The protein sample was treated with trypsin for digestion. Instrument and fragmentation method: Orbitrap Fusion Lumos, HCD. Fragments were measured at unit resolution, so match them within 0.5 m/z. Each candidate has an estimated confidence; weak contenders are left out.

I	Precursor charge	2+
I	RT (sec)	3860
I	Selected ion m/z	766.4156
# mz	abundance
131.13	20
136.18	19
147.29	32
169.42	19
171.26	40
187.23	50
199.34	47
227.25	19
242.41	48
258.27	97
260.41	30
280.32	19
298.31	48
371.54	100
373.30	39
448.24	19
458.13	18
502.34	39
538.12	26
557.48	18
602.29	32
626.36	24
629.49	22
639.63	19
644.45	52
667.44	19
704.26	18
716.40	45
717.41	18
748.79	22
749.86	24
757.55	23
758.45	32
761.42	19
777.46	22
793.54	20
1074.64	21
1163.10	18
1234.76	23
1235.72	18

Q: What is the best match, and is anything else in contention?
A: TPVTNLESLESTLK
Conf.: 99%
Other candidates: none found

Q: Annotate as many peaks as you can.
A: 147.29 -> y1 | 171.26 -> a2 | 199.34 -> b2 | 242.41 -> y2-18 | 260.41 -> y2 | 280.32 -> b3-18 | 298.31 -> b3 | 448.24 -> y4 | 626.36 -> b6 | 667.44 -> y12(2+) | 757.55 -> precursor-18(2+) | 777.46 -> y7 | 1234.76 -> y11 | 1235.72 -> y11 M+1

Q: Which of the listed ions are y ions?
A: y1, y2, y4, y7, y11 and y12.

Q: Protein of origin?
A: Retinol dehydrogenase 5 (Rdh5, O55240, Mus musculus), residues 210 to 223.